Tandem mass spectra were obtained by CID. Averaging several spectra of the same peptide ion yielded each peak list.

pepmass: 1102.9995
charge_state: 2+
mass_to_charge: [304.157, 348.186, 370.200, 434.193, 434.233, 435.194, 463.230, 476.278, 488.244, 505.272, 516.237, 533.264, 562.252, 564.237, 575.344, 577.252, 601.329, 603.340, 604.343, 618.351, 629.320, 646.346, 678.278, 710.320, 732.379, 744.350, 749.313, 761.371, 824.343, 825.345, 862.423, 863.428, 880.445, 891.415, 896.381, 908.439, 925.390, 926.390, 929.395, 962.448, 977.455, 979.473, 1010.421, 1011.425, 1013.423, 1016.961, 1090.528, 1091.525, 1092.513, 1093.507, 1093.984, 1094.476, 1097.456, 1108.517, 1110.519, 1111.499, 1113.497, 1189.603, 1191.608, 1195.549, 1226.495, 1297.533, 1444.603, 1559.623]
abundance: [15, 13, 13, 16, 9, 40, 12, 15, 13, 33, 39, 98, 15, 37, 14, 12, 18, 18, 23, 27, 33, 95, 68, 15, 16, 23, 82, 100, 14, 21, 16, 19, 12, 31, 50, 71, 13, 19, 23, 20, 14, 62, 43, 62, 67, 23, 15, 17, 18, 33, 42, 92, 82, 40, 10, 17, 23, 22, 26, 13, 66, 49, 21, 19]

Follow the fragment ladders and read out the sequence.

The neutral mass is 2203.984 Da for the 2+ precursor at m/z 1102.9995.

From a start of water plus a proton (19.018), the y ions read from the C-terminal end:
y2 304.157: +285.139 = possibly E + R, or V + W
y3 435.194: +131.037 = M
y4 564.237: +129.043 = E
y5 678.278: +114.041 = N
y6 749.313: +71.035 = A
y7 896.381: +147.068 = F
y8 1010.421: +114.040 = N
y9 1097.456: +87.035 = S
y10 1226.495: +129.039 = E
y11 1297.533: +71.038 = A
y12 1444.603: +147.070 = F
y13 1559.623: +115.020 = D
Gap between the last y ion and the whole peptide (MH+): 645.37 = a gap of unknown composition

b-ion ladder, read starting at the N-terminus, from a single proton (1.007):
b(n) 348.186: +347.179 = a gap of unknown composition
b(n) 533.264: +185.078 = possibly A + N, or G + Q
b(n) 646.346: +113.082 = L/I
b(n) 761.371: +115.025 = D
b(n) 908.439: +147.068 = F
b(n) 979.473: +71.034 = A
b(n) 1108.517: +129.044 = E
b(n) 1195.549: +87.032 = S

Result: <347.179><185.078>LDFAESNFANEM<285.139>, incomplete where a mass is shown. Read L as L or I.

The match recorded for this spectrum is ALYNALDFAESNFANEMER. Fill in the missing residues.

ALY weighs 347.185, for the gap of 347.179.
NA weighs 185.080, for the gap of 185.078.
ER weighs 285.144, for the gap of 285.139.
Its calculated mass is 2203.984 Da, and the precursor gives 2203.984.

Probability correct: 99%
Peak assignments: 761.371 is b7+ | 533.264 is b5+ | 646.346 is b6+ | 1094.476 is prec-NH3++ | 749.313 is y6+ | 1097.456 is y9+ | 908.439 is b8+ | 678.278 is y5+ | 1226.495 is y10+ | 979.473 is b9+ | 896.381 is y7+ | 1297.533 is y11+ | 1010.421 is y8+ | 1093.984 is prec-H2O++ | 1108.517 is b10+ | 435.194 is y3+ | 516.237 is b5-NH3+ | 564.237 is y4+ | 629.320 is b6-NH3+ | 505.272 is a5+ | 891.415 is b8-NH3+ | 618.351 is a6+ | 744.350 is b7-NH3+ | 929.395 is y16++ | 1444.603 is y12+ | 962.448 is b9-NH3+ | 1559.623 is y13+ | 304.157 is y2+ | 348.186 is b3+ | 1195.549 is b11+ | 880.445 is a8+